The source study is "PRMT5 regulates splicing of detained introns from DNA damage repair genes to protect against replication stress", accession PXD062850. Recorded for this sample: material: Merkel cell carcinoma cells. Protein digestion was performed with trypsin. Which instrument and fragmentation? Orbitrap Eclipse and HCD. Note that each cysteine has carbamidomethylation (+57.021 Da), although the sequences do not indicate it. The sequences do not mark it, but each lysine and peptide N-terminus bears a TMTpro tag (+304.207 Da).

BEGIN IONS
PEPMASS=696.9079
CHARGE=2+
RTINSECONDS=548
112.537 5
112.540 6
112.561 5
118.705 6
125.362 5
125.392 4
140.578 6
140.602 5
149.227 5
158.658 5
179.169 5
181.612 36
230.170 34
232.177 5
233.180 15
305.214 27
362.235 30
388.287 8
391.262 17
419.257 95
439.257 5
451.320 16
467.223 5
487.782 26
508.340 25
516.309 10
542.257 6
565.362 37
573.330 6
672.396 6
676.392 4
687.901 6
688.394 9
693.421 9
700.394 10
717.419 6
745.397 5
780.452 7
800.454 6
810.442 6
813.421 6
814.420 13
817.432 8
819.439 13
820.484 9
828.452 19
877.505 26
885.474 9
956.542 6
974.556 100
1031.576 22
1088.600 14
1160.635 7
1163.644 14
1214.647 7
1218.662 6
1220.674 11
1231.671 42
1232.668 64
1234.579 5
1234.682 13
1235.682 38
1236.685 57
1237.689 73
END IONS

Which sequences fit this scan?
GGPPSQGGK
Confidence: secure, 99%
Lower-ranked matches: -

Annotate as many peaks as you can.
974.556 [y(7)]; 419.257 [b(2)]; 565.362 [y(3)]; 362.235 [b(1)]; 305.214 [tag ion]; 487.782 [y(7)^2]; 877.505 [y(6)]; 508.340 [y(2)]; 1031.576 [y(8)]; 828.452 [b(6)]; 391.262 [a(2)]; 451.320 [y(1)]; 700.394 [b(5)]; 516.309 [b(3)]; 688.394 [prec-17^2]; 885.474 [b(7)]; 693.421 [y(4)]; 780.452 [y(5)]; 687.901 [prec-18^2]; 672.396 [a(5)]; 810.442 [b(6)-18]; 800.454 [a(6)]; 956.542 [y(7)-18]; 467.223 [internal PPSQG]; 439.257 [y(6)^2]; 676.392 [y(4)-17]

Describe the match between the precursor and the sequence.
Error -0.4 ppm vs. calculated m/z 696.9082.

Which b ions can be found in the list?
b1, b2, b3, b5, b6 and b7.

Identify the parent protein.
Ribosome biogenesis regulatory protein homolog (RRS1, Q15050), residues 325 to 333.